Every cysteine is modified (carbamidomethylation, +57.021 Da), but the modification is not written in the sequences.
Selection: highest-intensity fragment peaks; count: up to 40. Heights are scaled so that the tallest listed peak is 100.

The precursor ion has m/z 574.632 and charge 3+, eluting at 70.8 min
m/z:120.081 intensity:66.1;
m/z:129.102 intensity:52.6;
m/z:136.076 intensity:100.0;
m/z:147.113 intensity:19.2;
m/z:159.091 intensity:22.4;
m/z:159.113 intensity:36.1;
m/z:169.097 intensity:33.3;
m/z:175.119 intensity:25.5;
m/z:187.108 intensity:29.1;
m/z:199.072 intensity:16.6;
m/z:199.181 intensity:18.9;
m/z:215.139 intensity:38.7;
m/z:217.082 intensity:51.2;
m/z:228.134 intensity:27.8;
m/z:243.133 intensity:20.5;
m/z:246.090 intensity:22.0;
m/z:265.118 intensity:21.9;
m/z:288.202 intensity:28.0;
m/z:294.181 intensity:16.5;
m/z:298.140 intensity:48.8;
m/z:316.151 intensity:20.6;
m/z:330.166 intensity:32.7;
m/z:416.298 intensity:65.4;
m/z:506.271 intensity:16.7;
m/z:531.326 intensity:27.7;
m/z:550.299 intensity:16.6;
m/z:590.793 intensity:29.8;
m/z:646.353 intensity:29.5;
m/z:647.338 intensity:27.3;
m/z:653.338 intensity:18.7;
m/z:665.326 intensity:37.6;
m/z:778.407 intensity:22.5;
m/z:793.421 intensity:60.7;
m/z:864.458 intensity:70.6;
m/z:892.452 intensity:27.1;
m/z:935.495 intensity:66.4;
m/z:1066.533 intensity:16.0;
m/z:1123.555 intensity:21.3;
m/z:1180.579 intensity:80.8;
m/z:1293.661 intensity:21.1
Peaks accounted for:
147.113,y1 +K
416.298,y3 +LR
531.326,y4 +D
646.353,y5 +D
793.421,y6 +F
864.458,y7 +A
935.495,y8 +A
1066.533,y9 +M
1123.555,y10 +G
1180.579,y11 +G
590.793,y11^2
1293.661,y12 +L
647.338,y12^2
187.108,b2 +VS
316.151,b3 +E
129.102,y1-H2O
169.097,b2-H2O
298.140,b3-H2O
159.113,a2
199.072,internal SE-H2O
215.139,internal EI-CO
217.082,internal SE
228.134,internal LGG
243.133,internal EI
246.090,internal GGM
330.166,internal SEI
120.081,imm(F)
ID: VSEILGGMAAFDDLRK, fairly confident
PTMs: none
Chemical formula: C75H124N20O24S
Intensity explained: 73%
Bonds covered: 13 of 15
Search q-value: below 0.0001
Protein match: Glycosyl hydrolase family 13 catalytic domain-containing protein (DPMN_099351, A0A9D4R7K3)
Location: 181-196

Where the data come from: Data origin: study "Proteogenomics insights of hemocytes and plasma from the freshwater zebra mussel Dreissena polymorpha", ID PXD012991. The sample is from Dreissena polymorpha. The enzyme used for digestion was trypsin. Instrument = Q Exactive.